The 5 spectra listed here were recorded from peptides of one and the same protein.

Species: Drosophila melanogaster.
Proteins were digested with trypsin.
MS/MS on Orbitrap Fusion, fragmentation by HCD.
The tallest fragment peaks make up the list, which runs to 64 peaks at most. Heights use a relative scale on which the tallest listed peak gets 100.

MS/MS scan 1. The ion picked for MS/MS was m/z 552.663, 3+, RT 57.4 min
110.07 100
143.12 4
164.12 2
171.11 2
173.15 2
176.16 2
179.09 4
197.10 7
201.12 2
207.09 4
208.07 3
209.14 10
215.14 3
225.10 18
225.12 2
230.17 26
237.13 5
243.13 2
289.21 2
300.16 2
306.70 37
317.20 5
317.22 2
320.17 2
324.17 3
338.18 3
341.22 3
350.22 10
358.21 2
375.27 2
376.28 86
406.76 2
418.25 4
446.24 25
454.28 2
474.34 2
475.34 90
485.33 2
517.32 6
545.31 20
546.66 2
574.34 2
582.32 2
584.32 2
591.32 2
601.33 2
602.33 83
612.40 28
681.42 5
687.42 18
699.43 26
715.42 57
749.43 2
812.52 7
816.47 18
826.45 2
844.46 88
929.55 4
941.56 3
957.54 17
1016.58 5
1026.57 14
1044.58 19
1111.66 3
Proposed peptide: (tmt)-SEVGLELSHVK(tmt) [near certain]
Fragment assignments:
110.07 100 Imm-H
143.12 4 internal GL-CO
164.12 2 ?
171.11 2 internal GL
173.15 2 ?
176.16 2 ?
179.09 4 ?
197.10 7 internal SH-CO
201.12 2 internal LS
207.09 4 internal SH-H2O
208.07 3 ?
209.14 10 internal HV-CO
215.14 3 internal LE-CO
225.10 18 internal SH
225.12 2 internal LE-H2O
230.17 26 whole tag
237.13 5 internal HV
243.13 2 internal LE
289.21 2 a(1)
300.16 2 internal GLE
306.70 37 y(3)^2
317.20 5 b(1)
317.22 2 ?
320.17 2 internal LSH-H2O
324.17 3 internal SHV
338.18 3 internal LSH
341.22 3 y(4)-H2O^2
350.22 10 y(4)^2
358.21 2 ?
375.27 2 ?
376.28 86 y(1)
406.76 2 y(5)^2
418.25 4 a(2)
446.24 25 b(2)
454.28 2 ?
474.34 2 ?
475.34 90 y(2)
485.33 2 ?
517.32 6 a(3)
545.31 20 b(3)
546.66 2 p-H2O^3
574.34 2 a(4)
582.32 2 b(9)-H2O^2
584.32 2 b(4)-H2O
591.32 2 b(9)^2
601.33 2 ?
602.33 83 b(4)
612.40 28 y(3)
681.42 5 y(4)-H2O
687.42 18 a(5)
699.43 26 y(4)
715.42 57 b(5)
749.43 2 ?
812.52 7 y(5)
816.47 18 a(6)
826.45 2 b(6)-H2O
844.46 88 b(6)
929.55 4 a(7)
941.56 3 y(6)
957.54 17 b(7)
1016.58 5 a(8)
1026.57 14 b(8)-H2O
1044.58 19 b(8)
1111.66 3 y(8)

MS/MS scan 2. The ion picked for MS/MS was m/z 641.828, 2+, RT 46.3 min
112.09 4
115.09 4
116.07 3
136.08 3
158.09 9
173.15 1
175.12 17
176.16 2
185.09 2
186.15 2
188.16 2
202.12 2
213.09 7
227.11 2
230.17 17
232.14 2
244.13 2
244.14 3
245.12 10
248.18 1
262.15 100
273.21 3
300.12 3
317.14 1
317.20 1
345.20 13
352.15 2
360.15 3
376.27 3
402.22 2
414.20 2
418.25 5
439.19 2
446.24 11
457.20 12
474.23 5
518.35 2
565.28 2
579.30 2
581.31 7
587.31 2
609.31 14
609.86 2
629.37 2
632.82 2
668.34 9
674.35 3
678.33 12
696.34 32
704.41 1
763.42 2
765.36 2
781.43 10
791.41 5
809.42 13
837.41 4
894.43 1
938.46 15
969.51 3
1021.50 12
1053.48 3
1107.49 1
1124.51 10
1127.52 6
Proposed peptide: (tmt)-DTYSLPDSR [near certain]
Fragment assignments:
112.09 4 Imm-R-NH3
115.09 4 ?
116.07 3 ?
136.08 3 Imm-Y
158.09 9 y(1)-NH3
173.15 1 ?
175.12 17 y(1)
176.16 2 ?
185.09 2 internal PD-CO
186.15 2 ?
188.16 2 ?
202.12 2 ?
213.09 7 internal PD
227.11 2 ?
230.17 17 whole tag
232.14 2 ?
244.13 2 ?
244.14 3 y(2)-H2O
245.12 10 y(2)-NH3
248.18 1 ?
262.15 100 y(2)
273.21 3 ?
300.12 3 internal PDS
317.14 1 ?
317.20 1 a(1)
345.20 13 b(1)
352.15 2 internal TYS
360.15 3 y(3)-NH3
376.27 3 ?
402.22 2 ?
414.20 2 ?
418.25 5 a(2)
439.19 2 ?
446.24 11 b(2)
457.20 12 y(4)-NH3
474.23 5 y(4)
518.35 2 ?
565.28 2 ?
579.30 2 ?
581.31 7 a(3)
587.31 2 y(5)
609.31 14 b(3)
609.86 2 ?
629.37 2 ?
632.82 2 p-H2O^2
668.34 9 a(4)
674.35 3 y(6)
678.33 12 b(4)-H2O
696.34 32 b(4)
704.41 1 ?
763.42 2 ?
765.36 2 ?
781.43 10 a(5)
791.41 5 b(5)-H2O
809.42 13 b(5)
837.41 4 y(7)
894.43 1 ?
938.46 15 y(8)
969.51 3 ?
1021.50 12 b(7)
1053.48 3 ?
1107.49 1 ?
1124.51 10 ?
1127.52 6 ?

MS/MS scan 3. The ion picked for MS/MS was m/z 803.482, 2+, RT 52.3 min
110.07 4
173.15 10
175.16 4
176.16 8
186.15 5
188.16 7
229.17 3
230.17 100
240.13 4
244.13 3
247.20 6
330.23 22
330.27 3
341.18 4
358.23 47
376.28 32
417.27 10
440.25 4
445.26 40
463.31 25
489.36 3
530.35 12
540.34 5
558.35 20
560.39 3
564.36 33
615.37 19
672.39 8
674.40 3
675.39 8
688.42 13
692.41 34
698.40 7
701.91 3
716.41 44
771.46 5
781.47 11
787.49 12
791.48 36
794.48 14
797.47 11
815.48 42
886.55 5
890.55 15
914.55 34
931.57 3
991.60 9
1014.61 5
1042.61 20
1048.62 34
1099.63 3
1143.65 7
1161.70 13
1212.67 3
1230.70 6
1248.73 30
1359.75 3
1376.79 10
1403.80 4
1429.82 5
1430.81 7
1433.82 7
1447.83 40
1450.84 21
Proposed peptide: (tmt)-QSLGTVVQTSK(tmt) [near certain]
Fragment assignments:
110.07 4 ?
173.15 10 ?
175.16 4 ?
176.16 8 ?
186.15 5 ?
188.16 7 ?
229.17 3 ?
230.17 100 whole tag
240.13 4 ?
244.13 3 ?
247.20 6 ?
330.23 22 a(1)
330.27 3 ?
341.18 4 ?
358.23 47 b(1)
376.28 32 y(1)
417.27 10 a(2)
440.25 4 ?
445.26 40 b(2)
463.31 25 y(2)
489.36 3 ?
530.35 12 a(3)
540.34 5 b(3)-H2O
558.35 20 b(3)
560.39 3 ?
564.36 33 y(3)
615.37 19 b(4)
672.39 8 ?
674.40 3 y(4)-H2O
675.39 8 y(4)-NH3
688.42 13 a(5)
692.41 34 y(4)
698.40 7 b(5)-H2O
701.91 3 ?
716.41 44 b(5)
771.46 5 ?
781.47 11 ?
787.49 12 a(6)
791.48 36 y(5)
794.48 14 p-H2O^2
797.47 11 b(6)-H2O
815.48 42 b(6)
886.55 5 a(7)
890.55 15 y(6)
914.55 34 b(7)
931.57 3 ?
991.60 9 y(7)
1014.61 5 a(8)
1042.61 20 b(8)
1048.62 34 y(8)
1099.63 3 ?
1143.65 7 b(9)
1161.70 13 y(9)
1212.67 3 b(10)-H2O
1230.70 6 b(10)
1248.73 30 y(10)
1359.75 3 ?
1376.79 10 ?
1403.80 4 ?
1429.82 5 ?
1430.81 7 ?
1433.82 7 ?
1447.83 40 ?
1450.84 21 ?

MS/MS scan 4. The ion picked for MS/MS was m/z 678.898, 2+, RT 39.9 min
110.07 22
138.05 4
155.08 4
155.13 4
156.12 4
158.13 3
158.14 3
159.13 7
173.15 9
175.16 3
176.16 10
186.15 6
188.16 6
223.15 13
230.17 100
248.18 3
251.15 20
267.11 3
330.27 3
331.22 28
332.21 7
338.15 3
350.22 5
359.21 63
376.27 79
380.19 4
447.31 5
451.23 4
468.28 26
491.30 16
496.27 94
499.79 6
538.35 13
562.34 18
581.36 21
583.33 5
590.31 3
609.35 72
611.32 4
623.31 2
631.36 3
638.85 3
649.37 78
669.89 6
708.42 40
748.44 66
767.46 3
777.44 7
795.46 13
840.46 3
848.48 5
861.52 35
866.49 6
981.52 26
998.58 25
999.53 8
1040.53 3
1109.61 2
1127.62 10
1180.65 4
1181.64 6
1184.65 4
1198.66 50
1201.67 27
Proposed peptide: (tmt)-EHLVSADK(tmt) [near certain]
Fragment assignments:
110.07 22 Imm-H
138.05 4 ?
155.08 4 ?
155.13 4 ?
156.12 4 ?
158.13 3 ?
158.14 3 ?
159.13 7 ?
173.15 9 ?
175.16 3 ?
176.16 10 ?
186.15 6 ?
188.16 6 ?
223.15 13 internal HL-CO
230.17 100 whole tag
248.18 3 ?
251.15 20 internal HL
267.11 3 ?
330.27 3 ?
331.22 28 a(1)
332.21 7 ?
338.15 3 ?
350.22 5 internal HLV
359.21 63 b(1)
376.27 79 y(1)
380.19 4 ?
447.31 5 ?
451.23 4 ?
468.28 26 a(2)
491.30 16 y(2)
496.27 94 b(2)
499.79 6 y(7)^2
538.35 13 ?
562.34 18 y(3)
581.36 21 a(3)
583.33 5 ?
590.31 3 ?
609.35 72 b(3)
611.32 4 ?
623.31 2 ?
631.36 3 y(4)-H2O
638.85 3 ?
649.37 78 y(4)
669.89 6 p-H2O^2
708.42 40 b(4)
748.44 66 y(5)
767.46 3 a(5)
777.44 7 b(5)-H2O
795.46 13 b(5)
840.46 3 ?
848.48 5 b(6)-H2O
861.52 35 y(6)
866.49 6 b(6)
981.52 26 b(7)
998.58 25 y(7)
999.53 8 ?
1040.53 3 ?
1109.61 2 ?
1127.62 10 ?
1180.65 4 ?
1181.64 6 ?
1184.65 4 ?
1198.66 50 ?
1201.67 27 ?

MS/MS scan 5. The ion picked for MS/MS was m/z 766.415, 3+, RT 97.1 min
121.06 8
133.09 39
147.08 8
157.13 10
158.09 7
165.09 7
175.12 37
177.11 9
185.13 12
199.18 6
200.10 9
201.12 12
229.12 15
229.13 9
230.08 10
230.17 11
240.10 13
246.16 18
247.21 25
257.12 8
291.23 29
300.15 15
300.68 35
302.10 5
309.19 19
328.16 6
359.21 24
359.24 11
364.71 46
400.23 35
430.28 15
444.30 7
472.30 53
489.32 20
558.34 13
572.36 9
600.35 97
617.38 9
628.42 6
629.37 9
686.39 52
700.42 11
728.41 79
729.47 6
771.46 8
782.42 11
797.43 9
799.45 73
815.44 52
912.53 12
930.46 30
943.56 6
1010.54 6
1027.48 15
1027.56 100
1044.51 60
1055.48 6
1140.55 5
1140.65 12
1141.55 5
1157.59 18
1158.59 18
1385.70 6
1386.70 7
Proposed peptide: (tmt)-ELQQALDLLNDEGAQALAR [near certain]
Fragment assignments:
121.06 8 ?
133.09 39 ?
147.08 8 ?
157.13 10 internal AL-CO
158.09 7 y(1)-NH3
165.09 7 ?
175.12 37 y(1)
177.11 9 ?
185.13 12 internal AL
199.18 6 ?
200.10 9 internal QA
201.12 12 internal LD-CO
229.12 15 internal LD
229.13 9 y(2)-NH3
230.08 10 internal ND
230.17 11 whole tag
240.10 13 ?
246.16 18 y(2)
247.21 25 ?
257.12 8 internal QQ
291.23 29 ?
300.15 15 internal ALD
300.68 35 ?
302.10 5 internal DEG
309.19 19 ?
328.16 6 internal QQA
359.21 24 b(1)
359.24 11 y(3)
364.71 46 ?
400.23 35 ?
430.28 15 y(4)
444.30 7 a(2)
472.30 53 b(2)
489.32 20 ?
558.34 13 y(5)
572.36 9 a(3)
600.35 97 b(3)
617.38 9 ?
628.42 6 ?
629.37 9 y(6)
686.39 52 y(7)
700.42 11 a(4)
728.41 79 b(4)
729.47 6 ?
771.46 8 a(5)
782.42 11 b(5)-NH3
797.43 9 y(8)-H2O
799.45 73 b(5)
815.44 52 y(8)
912.53 12 b(6)
930.46 30 y(9)
943.56 6 ?
1010.54 6 b(7)-NH3
1027.48 15 y(10)-NH3
1027.56 100 b(7)
1044.51 60 y(10)
1055.48 6 ?
1140.55 5 y(11)-NH3
1140.65 12 b(8)
1141.55 5 y(11)-NH3+i
1157.59 18 y(11)
1158.59 18 y(11)+i
1385.70 6 y(13)
1386.70 7 y(13)+i

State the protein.
Laminin subunit gamma-1 (LanB2, P15215).